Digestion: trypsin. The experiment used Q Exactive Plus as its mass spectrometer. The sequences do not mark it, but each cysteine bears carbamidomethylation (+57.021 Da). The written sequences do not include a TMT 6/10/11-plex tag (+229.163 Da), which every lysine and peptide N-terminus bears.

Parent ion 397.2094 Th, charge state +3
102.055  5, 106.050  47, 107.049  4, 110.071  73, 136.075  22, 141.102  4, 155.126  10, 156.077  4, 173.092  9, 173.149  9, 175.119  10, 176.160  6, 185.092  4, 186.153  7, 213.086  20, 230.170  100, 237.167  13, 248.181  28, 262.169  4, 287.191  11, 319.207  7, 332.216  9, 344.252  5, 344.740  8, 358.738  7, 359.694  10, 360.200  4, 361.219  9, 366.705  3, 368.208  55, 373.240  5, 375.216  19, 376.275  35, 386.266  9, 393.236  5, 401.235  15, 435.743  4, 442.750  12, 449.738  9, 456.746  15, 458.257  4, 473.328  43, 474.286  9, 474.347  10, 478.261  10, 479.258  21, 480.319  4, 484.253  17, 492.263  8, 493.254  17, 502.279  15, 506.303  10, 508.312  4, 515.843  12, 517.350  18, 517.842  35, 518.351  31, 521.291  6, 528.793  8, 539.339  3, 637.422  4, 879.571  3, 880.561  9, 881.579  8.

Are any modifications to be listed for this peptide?
No modifications to list.

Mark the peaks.
106.050 -> y1 +S, 386.266 -> b1 +R, 262.169 -> b2^2+ +H, 368.208 -> b4^2+ +PD, 449.738 -> b5^2+ +Y, 493.254 -> b6^2+ +S, 506.303 -> b2-17, 359.694 -> b4-17^2+, 484.253 -> b6-18^2+, 110.071 -> imm. H, 136.075 -> imm. Y, 230.170 -> tag ion

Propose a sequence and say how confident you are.
RHPDYSVS (prob. 98%)

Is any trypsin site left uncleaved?
The chain stayed uncut after R1, which makes 1.

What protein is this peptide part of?
Albumin (ALB, P35747), residues 360 to 367.

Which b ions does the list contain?
b1, b2, b4, b5 and b6.